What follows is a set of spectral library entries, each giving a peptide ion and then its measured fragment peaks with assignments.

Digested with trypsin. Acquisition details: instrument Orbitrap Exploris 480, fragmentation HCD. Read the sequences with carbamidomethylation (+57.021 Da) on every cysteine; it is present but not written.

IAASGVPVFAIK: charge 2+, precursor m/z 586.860
101.071 (rel. 14)
102.055 (rel. 9)
110.071 (rel. 10)
120.081 (rel. 43) (immonium F)
127.087 (rel. 100)
129.102 (rel. 30) (y1-H2O)
130.086 (rel. 8) (y1-NH3)
131.081 (rel. 12) (internal AS-CO)
136.076 (rel. 16)
143.081 (rel. 12) (internal AA)
143.118 (rel. 8)
147.113 (rel. 25) (y1)
157.133 (rel. 73) (a2)
159.076 (rel. 20) (internal AS)
159.092 (rel. 10)
169.097 (rel. 7)
171.113 (rel. 7)
175.119 (rel. 15)
185.128 (rel. 89) (b2)
187.108 (rel. 10)
197.129 (rel. 7) (internal VP)
199.180 (rel. 13)
201.123 (rel. 11)
207.079 (rel. 10)
211.144 (rel. 8)
215.103 (rel. 10)
215.139 (rel. 10)
226.155 (rel. 88)
229.118 (rel. 8)
235.075 (rel. 11)
244.166 (rel. 20)
254.150 (rel. 41) (internal GVP)
256.165 (rel. 17) (b3)
260.197 (rel. 17) (y2)
287.171 (rel. 9)
288.203 (rel. 9)
322.187 (rel. 7)
345.213 (rel. 8)
386.202 (rel. 9)
415.236 (rel. 16) (internal PVFA)
417.214 (rel. 9)
478.301 (rel. 10) (y4)
488.252 (rel. 10)
528.318 (rel. 11) (internal PVFAI)
572.343 (rel. 13)
658.357 (rel. 7)
674.423 (rel. 89) (y6)
677.374 (rel. 19)
685.430 (rel. 11)
750.435 (rel. 9)
756.464 (rel. 21) (y7-NH3)
765.887 (rel. 14)
773.492 (rel. 11) (y7)
792.402 (rel. 24)
830.513 (rel. 30) (y8)
831.527 (rel. 10)
858.488 (rel. 7)
917.546 (rel. 44) (y9)
919.525 (rel. 91)
939.462 (rel. 24)
988.582 (rel. 73) (y10)
1018.588 (rel. 14)
1026.504 (rel. 12)
1059.620 (rel. 29) (y11)
Estimated confidence: fairly confident, 90%

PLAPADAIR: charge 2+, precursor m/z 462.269
102.055 (rel. 8)
120.081 (rel. 35)
129.102 (rel. 12)
130.086 (rel. 7)
136.075 (rel. 2)
141.102 (rel. 2)
147.112 (rel. 20)
157.097 (rel. 4)
159.076 (rel. 4)
159.092 (rel. 4)
169.096 (rel. 3)
175.119 (rel. 11) (y1)
183.149 (rel. 30) (a2)
185.164 (rel. 3)
186.089 (rel. 3)
186.122 (rel. 2)
187.108 (rel. 12)
199.181 (rel. 3)
201.086 (rel. 3)
211.143 (rel. 23) (b2)
213.159 (rel. 3)
215.138 (rel. 3)
219.149 (rel. 6)
231.112 (rel. 41)
240.133 (rel. 6) (internal APA)
243.134 (rel. 4)
249.123 (rel. 42)
254.149 (rel. 8)
258.144 (rel. 15)
259.107 (rel. 11)
259.143 (rel. 3)
272.161 (rel. 3)
276.155 (rel. 16)
277.118 (rel. 14)
277.155 (rel. 3)
282.181 (rel. 13) (b3)
323.692 (rel. 2)
330.180 (rel. 9)
358.172 (rel. 7)
359.239 (rel. 4) (y3)
383.191 (rel. 2)
389.239 (rel. 13)
401.200 (rel. 5)
445.222 (rel. 6)
464.260 (rel. 3)
490.287 (rel. 9)
492.264 (rel. 2)
498.233 (rel. 4)
500.262 (rel. 4)
529.297 (rel. 14)
547.307 (rel. 100)
620.315 (rel. 2)
628.363 (rel. 5)
629.349 (rel. 3)
642.355 (rel. 33) (y6)
646.374 (rel. 43)
678.359 (rel. 4)
697.355 (rel. 2)
703.385 (rel. 3)
712.411 (rel. 3)
713.392 (rel. 30) (y7)
793.441 (rel. 3)
826.479 (rel. 10) (y8)
827.466 (rel. 5)
Estimated confidence: fairly confident, 95%